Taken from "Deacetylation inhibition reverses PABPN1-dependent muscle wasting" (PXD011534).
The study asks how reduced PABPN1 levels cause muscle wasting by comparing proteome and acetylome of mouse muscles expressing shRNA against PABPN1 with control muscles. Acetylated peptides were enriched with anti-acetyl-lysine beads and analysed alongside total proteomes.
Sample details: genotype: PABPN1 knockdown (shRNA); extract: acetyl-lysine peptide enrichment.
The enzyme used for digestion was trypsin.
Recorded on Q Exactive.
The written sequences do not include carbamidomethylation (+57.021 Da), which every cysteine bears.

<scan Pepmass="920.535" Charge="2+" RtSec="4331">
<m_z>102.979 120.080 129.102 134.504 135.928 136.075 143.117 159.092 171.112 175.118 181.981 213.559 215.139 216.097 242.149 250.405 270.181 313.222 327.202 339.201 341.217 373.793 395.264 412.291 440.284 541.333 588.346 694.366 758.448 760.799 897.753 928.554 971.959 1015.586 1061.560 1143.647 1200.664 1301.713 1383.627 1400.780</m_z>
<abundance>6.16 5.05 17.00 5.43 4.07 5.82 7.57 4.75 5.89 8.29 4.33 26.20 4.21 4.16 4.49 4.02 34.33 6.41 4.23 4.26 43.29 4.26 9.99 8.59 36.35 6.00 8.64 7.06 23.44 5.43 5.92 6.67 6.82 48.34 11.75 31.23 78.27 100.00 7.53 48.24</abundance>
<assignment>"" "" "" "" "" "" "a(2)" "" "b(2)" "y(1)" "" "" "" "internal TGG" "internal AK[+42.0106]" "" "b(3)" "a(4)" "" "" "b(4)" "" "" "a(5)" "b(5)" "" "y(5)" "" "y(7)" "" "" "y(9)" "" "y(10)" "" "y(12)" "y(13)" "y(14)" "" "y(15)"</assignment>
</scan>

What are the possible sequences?
GLVAVVTGGASGLGLATAK[+42.0106]R (prob. 99%)

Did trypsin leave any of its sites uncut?
Missed cleavages: none.

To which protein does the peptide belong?
3-hydroxyacyl-CoA dehydrogenase type-2 (Hsd17b10, A2AFQ2), residues 10 to 29.